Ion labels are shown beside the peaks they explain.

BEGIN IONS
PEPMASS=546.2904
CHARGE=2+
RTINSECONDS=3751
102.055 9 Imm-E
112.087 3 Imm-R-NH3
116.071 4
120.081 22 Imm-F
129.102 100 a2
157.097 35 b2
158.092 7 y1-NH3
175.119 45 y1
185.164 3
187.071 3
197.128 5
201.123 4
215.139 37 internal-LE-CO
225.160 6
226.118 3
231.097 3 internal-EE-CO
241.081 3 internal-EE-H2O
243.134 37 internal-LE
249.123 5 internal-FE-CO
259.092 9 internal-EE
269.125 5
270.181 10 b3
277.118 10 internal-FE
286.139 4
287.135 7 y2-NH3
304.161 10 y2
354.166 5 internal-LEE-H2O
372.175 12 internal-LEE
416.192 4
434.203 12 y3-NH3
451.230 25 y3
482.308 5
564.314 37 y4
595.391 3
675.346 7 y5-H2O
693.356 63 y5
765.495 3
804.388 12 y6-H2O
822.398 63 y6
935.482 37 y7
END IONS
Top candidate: GVLEEIFER
Confidence: high
Other candidates: none in contention
Chemical formula: C49H78N12O16
Mass error: +0.3 ppm
Share of listed intensity explained: 92%
Bonds covered: 7 of 8
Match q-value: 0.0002
Observed mass: 1090.566 Da
Residues the ladder does not order: G1-V2

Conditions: The sample derives from Synechococcus elongatus PCC 7942 = FACHB-805. Digested with trypsin. The spectra were recorded on Q Exactive.